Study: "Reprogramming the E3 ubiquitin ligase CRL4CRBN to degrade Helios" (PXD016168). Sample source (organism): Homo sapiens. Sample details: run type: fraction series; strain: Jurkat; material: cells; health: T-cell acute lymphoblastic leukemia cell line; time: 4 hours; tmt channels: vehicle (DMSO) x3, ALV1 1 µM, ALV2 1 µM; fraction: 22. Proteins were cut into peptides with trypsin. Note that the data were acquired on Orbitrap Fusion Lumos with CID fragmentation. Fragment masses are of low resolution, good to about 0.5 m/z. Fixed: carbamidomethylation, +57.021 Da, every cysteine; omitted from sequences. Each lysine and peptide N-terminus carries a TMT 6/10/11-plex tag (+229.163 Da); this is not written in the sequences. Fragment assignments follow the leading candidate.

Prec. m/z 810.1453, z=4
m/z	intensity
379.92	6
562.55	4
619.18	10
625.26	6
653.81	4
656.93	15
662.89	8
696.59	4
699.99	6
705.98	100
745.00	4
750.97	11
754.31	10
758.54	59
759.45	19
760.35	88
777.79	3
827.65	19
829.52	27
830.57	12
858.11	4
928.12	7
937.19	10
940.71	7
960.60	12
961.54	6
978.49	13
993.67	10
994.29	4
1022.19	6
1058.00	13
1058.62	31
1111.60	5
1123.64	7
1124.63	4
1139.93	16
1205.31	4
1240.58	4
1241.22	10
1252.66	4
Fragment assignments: 758.54: y6 | 379.92: y6^2+ | 829.52: y7 | 960.60: y8 | 1123.64: y9 | 562.55: y9^2+ | 1252.66: y10 | 696.59: b4 | 653.81: b10^2+ | 858.11: b13^2+ | 937.19: b15^2+ | 993.67: b16^2+ | 1058.00: b17^2+ | 705.98: b17^3+ | 1139.93: b18^2+ | 760.35: b18^3+ | 1240.58: b20^2+ | 827.65: b20^3+ | 978.49: b24^3+ | 928.12: b15-H2O^2+ | 656.93: b16-H2O^3+ | 754.31: b18-H2O^3+ or y13-NH3^2+ | 759.45: y6 iso1 | 830.57: y7 iso1 | 961.54: y8 iso1 | 1124.63: y9 iso1
Ranked matches:
1. ESIHDGTVTHTFCGTIEYMAPEILMR, 99%
Modifications: only the fixed ones | Explained intensity: 81% | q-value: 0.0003 | Source protein: Ribosomal protein S6 kinase beta-1 (RPS6KB1, P23443) | Protein's organism: Homo sapiens | Measured neutral mass: 3236.552 Da